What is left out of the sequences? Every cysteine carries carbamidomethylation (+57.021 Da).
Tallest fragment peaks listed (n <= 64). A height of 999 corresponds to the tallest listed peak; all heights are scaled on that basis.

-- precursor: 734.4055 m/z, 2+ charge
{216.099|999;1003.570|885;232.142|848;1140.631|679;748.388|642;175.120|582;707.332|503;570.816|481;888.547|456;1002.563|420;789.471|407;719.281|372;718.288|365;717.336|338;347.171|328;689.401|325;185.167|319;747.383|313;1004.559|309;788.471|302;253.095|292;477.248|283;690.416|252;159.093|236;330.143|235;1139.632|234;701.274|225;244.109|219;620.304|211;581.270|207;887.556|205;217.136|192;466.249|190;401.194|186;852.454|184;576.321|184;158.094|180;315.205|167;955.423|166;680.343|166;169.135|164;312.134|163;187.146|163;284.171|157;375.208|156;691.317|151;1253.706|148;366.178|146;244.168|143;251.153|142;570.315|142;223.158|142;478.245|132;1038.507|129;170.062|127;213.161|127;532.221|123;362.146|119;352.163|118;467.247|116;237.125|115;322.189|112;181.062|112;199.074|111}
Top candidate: SQIHDVVLVGGSTR [0.99]
Mass error: +8.4 ppm
Backbone bonds with an ion: 9 of 13
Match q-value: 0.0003
Peaks accounted for:
{216.099|999 b2;1003.570|885 ?;232.142|848 ?;1140.631|679 ?;748.388|642 ?;175.120|582 y1;707.332|503 ?;570.816|481 ?;888.547|456 ?;1002.563|420 y10;789.471|407 ?;719.281|372 ?;718.288|365 ?;717.336|338 ?;347.171|328 ?;689.401|325 y7;185.167|319 ?;747.383|313 ?;1004.559|309 ?;788.471|302 y8;253.095|292 ?;477.248|283 y5;690.416|252 ?;159.093|236 ?;330.143|235 ?;1139.632|234 y11;701.274|225 ?;244.109|219 ?;620.304|211 ?;581.270|207 b5;887.556|205 y9;217.136|192 ?;466.249|190 b4;401.194|186 ?;852.454|184 ?;576.321|184 y6;158.094|180 y1-NH3;315.205|167 ?;955.423|166 ?;680.343|166 b6;169.135|164 ?;312.134|163 ?;187.146|163 ?;284.171|157 ?;375.208|156 ?;691.317|151 ?;1253.706|148 ?;366.178|146 int(IHD);244.168|143 ?;251.153|142 ?;570.315|142 y11²⁺;223.158|142 ?;478.245|132 ?;1038.507|129 ?;170.062|127 ?;213.161|127 ?;532.221|123 ?;362.146|119 ?;352.163|118 int(HDV);467.247|116 ?;237.125|115 ?;322.189|112 ?;181.062|112 ?;199.074|111 b2-NH3}

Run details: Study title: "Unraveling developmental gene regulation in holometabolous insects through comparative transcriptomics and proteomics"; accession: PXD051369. The sample originates from Bombyx mori. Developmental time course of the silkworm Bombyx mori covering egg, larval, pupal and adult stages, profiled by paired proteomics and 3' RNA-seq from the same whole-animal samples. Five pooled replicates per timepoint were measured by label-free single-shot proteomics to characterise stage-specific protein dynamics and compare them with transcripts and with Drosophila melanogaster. Conditions of this sample: material: whole animal; time: egg, freshly laid (white); stage: egg. Protein cleavage by trypsin. How were the spectra acquired? On Orbitrap Exploris 480, using HCD.